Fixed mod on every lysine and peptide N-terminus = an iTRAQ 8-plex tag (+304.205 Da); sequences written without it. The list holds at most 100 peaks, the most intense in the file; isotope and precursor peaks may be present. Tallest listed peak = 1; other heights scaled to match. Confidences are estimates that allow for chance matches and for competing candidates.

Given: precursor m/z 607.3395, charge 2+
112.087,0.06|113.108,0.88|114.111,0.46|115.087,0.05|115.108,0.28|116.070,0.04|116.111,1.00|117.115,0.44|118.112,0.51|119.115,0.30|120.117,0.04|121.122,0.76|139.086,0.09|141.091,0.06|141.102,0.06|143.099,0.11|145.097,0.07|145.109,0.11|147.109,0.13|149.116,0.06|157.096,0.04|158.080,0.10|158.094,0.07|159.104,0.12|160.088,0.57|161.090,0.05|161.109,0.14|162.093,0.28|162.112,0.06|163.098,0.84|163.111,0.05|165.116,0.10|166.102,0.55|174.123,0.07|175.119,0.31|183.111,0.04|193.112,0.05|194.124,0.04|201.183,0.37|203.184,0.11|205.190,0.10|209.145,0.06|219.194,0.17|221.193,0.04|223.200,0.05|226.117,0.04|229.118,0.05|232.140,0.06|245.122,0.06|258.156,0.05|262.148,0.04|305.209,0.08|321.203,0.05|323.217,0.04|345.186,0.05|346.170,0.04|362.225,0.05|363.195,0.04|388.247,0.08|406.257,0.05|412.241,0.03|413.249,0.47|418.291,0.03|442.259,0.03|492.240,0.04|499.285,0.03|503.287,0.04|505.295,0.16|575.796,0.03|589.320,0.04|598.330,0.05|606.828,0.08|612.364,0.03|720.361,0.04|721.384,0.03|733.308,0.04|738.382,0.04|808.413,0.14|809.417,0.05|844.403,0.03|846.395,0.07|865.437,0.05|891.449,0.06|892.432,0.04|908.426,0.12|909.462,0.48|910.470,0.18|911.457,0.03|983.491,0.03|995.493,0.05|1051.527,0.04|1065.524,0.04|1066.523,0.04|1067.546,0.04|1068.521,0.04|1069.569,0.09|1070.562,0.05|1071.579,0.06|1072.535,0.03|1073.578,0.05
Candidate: TGSTSLTSR - very likely
Molecular formula: C42[13C]7H88N15[15N]O19
Calculated mass: 1212.6617 Da
Precursor neutral mass: 1212.664 Da
Annotation: R-NH3 immonium at 112.087, tag reporter at 113.108, tag reporter at 114.111, tag reporter at 115.108, tag reporter at 116.111, tag reporter at 117.115, tag reporter at 118.112, tag reporter at 119.115, tag reporter at 120.117, tag reporter at 121.122, y1-NH3 at 158.094, y1 at 175.119, y2-NH3 at 245.122, y2 at 262.148, cleaved tag at 305.209, y3-H2O at 345.186, y3-NH3 at 346.170, y3 at 363.195, b1 at 406.257, parent-H2O²⁺ at 598.330, b5 at 738.382, y8 at 808.413, y8 isotope at 809.417

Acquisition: The sample is from Acanthochromis polyacanthus. Sample conditions: material: whole brain; time: juvenile, 5 weeks old; extract: protein, tryptic peptides, SCX fractionated; mixed channels: control and elevated CO2 (short-term, long-term, inter-generational) for sensitive and tolerant parental phenotypes. Digestion: trypsin. Analysis was carried out on Q Exactive HF.